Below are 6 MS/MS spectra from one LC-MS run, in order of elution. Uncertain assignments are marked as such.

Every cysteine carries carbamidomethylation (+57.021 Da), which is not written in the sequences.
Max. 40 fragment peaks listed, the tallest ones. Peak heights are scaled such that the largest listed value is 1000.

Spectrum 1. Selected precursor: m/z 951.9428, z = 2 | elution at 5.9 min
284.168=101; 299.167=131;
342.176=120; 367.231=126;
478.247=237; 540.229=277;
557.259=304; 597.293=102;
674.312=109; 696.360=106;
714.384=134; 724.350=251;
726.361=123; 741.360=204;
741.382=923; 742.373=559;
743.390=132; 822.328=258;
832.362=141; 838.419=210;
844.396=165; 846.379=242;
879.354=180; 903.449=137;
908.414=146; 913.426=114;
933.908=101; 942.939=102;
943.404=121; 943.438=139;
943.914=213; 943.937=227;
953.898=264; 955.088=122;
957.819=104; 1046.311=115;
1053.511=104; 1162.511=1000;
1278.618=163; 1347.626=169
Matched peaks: {"y2": 284.168, "y4": 478.247, "y10": 1162.511, "y15++": 844.396, "y16++": 908.414, "b5": 557.259, "b7": 741.382, "b8": 838.419, "b10": 1053.511, "y7-H2O": 832.362, "b5-NH3": 540.229, "b7-NH3": 724.350, "parent-H2O++": 942.939, "parent-NH3++": 943.438, "int. QVA": 299.167, "int. NQV": 342.176, "parent-NH3++ iso1": 943.937}
Best candidate: SQNQVAIPSQDQEHGHK (0.90)
Molecular formula: C78H123N27O29
Precursor error: -14.2 ppm
Matched intensity: 54%

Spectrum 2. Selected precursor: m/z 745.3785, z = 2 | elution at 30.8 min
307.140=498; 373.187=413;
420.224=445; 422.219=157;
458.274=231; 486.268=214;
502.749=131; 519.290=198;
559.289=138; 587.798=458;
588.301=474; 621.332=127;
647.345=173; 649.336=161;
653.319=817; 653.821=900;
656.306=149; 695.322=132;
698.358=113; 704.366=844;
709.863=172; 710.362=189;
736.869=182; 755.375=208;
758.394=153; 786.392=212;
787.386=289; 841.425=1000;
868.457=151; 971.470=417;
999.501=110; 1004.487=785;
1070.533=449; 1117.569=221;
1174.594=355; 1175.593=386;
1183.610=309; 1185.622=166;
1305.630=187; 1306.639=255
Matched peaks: {"y2": 307.140, "y3": 420.224, "y4": 519.290, "y5": 647.345, "y6": 704.366, "y7": 841.425, "y8": 1004.487, "y8++": 502.749, "y9": 1117.569, "y9++": 559.289, "y10": 1174.594, "y10++": 587.798, "y11": 1305.630, "y11++": 653.319, "y12++": 709.863, "b4": 373.187, "b5": 486.268, "b6": 649.336, "b7": 786.392, "b9": 971.470, "b10": 1070.533, "b11": 1183.610, "a5": 458.274, "a6": 621.332, "a7": 758.394, "parent-NH3++": 736.869, "y10++ iso1": 588.301, "y11++ iso1": 653.821, "y12++ iso1": 710.362, "y10 iso1": 1175.593, "y11 iso1": 1306.639}
Best candidate: ALMGLYHGQVLCK (0.99)
Molecular formula: C66H108N18O17S2
Precursor error: -10.5 ppm
Matched intensity: 89%

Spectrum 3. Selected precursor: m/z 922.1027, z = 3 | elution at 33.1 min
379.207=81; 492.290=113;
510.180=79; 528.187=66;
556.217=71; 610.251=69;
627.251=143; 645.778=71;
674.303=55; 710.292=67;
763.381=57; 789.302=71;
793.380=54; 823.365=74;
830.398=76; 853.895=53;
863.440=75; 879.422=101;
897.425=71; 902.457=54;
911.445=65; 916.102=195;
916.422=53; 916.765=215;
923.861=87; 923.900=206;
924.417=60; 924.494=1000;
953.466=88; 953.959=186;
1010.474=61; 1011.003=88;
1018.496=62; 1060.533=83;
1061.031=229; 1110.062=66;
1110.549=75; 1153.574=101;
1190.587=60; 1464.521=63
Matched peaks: {"y17++": 953.466, "y19++": 1060.533, "y20++": 1110.062, "y21++": 1153.574, "b18++": 1010.474, "y15-H2O++": 830.398, "b5-H2O": 528.187, "b6-H2O": 627.251, "parent-H2O+++": 916.102, "parent-NH3+++": 916.422, "y17++ iso1": 953.959}
Best candidate: EEEASVTILDSSEEDKEKEEVAAVK (0.60)

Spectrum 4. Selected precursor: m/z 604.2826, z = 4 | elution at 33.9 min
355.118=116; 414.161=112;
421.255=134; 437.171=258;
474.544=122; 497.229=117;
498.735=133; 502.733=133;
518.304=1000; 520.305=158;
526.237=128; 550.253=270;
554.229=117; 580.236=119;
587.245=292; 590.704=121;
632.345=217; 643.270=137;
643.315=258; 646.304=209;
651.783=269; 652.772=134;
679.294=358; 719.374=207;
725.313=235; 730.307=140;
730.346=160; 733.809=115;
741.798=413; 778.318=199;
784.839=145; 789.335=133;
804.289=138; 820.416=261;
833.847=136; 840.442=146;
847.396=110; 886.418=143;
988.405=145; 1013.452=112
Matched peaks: {"y3": 421.255, "y4": 518.304, "y5": 632.345, "y6": 719.374, "y7": 820.416, "y13+++": 550.253, "b9++": 502.733, "b12++": 733.809, "y17-NH3++": 1013.452, "b3-NH3": 355.118, "b10-NH3++": 587.245, "b11-NH3++": 651.783, "b12-NH3++": 725.313, "b13-NH3++": 789.335, "int. HTWE": 554.229}
Best candidate: QENAVSHHTWEFQTSNPVFR (0.90)
Molecular formula: C107H152N32O33
Precursor error: -7.7 ppm
Matched intensity: 46%

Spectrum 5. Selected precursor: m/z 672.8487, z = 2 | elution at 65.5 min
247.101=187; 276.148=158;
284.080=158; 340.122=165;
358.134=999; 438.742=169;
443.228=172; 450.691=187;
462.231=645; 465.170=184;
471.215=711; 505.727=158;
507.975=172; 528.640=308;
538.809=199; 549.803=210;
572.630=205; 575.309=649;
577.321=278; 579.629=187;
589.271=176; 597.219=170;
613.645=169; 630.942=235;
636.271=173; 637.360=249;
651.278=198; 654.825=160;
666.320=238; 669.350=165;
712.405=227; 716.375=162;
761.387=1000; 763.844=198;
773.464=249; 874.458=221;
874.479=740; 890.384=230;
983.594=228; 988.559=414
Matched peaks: {"y2": 276.148, "y3": 462.231, "y4": 575.309, "y5": 761.387, "y6": 874.479, "b3": 358.134, "b4": 471.215, "y8-NH3++": 549.803, "b3-H2O": 340.122}
Best candidate: NDQLLWLWEK (0.99)
Molecular formula: C64H93N15O17
Precursor error: -3.4 ppm
Matched intensity: 45%

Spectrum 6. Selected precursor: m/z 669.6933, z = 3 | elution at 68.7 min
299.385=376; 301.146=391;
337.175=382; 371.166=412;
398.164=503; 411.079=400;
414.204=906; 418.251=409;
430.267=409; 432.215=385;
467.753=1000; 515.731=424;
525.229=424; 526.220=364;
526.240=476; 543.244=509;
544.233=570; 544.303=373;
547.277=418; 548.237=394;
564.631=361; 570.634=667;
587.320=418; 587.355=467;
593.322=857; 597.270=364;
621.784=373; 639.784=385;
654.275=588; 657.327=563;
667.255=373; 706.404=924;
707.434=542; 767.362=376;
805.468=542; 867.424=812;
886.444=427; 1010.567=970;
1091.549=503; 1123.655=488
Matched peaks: {"y4": 430.267, "y5": 593.322, "y6": 706.404, "y7": 805.468, "b5": 543.244, "b4-NH3": 398.164, "b5-H2O": 525.229, "b5-NH3": 526.220, "b7-NH3": 767.362, "b8-H2O": 867.424}
Best candidate: QQGTQLQTIGFVLYSVPK (0.90)
Molecular formula: C92H147N23O27
Precursor error: -12.7 ppm
Matched intensity: 28%

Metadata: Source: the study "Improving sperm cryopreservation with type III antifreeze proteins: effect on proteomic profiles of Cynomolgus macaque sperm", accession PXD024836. Proteins were cut into peptides with trypsin. The instrument was timsTOF Pro.